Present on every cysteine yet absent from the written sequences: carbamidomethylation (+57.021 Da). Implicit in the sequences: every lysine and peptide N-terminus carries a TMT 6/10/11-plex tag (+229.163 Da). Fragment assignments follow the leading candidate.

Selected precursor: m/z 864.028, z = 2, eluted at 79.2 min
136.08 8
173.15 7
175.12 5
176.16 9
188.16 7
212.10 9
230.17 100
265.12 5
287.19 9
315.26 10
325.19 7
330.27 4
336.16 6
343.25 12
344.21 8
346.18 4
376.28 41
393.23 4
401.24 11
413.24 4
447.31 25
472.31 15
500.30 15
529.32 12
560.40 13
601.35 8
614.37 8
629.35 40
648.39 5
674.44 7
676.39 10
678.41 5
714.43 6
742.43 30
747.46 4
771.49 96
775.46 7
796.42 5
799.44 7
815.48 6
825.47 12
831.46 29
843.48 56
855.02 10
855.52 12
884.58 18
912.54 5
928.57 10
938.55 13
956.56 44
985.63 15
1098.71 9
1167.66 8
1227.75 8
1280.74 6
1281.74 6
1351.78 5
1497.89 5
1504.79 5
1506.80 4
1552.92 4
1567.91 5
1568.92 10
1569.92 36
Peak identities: {"y1 +K": 376.28, "y2 +A": 447.31, "y3 +L": 560.40, "y4 +N": 674.44, "y5 +P": 771.49, "y6 +L": 884.58, "y7 +T": 985.63, "y8 +L": 1098.71, "y9 +E": 1227.75, "b1 +G": 287.19, "b2 +G": 344.21, "b3 +G": 401.24, "b4 +V": 500.30, "b5 +E": 629.35, "b6 +L": 742.43, "b7 +T": 843.48, "b8 +L": 956.56, "b10 +PN": 1167.66, "b11 +L": 1280.74, "b12 +A": 1351.78, "b7-H2O": 825.47, "b8-H2O": 938.55, "a4": 472.31, "a5": 601.35, "a6": 714.43, "a7": 815.48, "a8": 928.57, "p-H2O 2+": 855.02, "p-NH3 2+": 855.52, "int. PN": 212.10, "int. LPN": 325.19, "cleaved tag": 230.17, "b11 iso1": 1281.74}
Likeliest peptide: GGGVELTLPNLAK [99%]
PTMs: only the fixed ones
Elemental formula: C72[13C]8H137N17[15N]2O22
Matched intensity: 73%
Bond coverage: 12 of 12
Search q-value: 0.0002

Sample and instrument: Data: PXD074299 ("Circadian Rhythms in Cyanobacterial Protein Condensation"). Taxon: Synechococcus elongatus PCC 7942 = FACHB-805. Pellet and supernatant proteins chloroform-methanol extracted, trypsin digested, TMT labelled and fractionated; nano C18 Reprosil column, 180 min ACN gradient, Orbitrap Fusion Lumos DDA top20 HCD. Experimental condition: strain: PCC 7942; time: dusk; extract: insoluble pellet fraction. Protease: trypsin. Spectra were acquired by HCD fragmentation; the instrument was Orbitrap Fusion Lumos.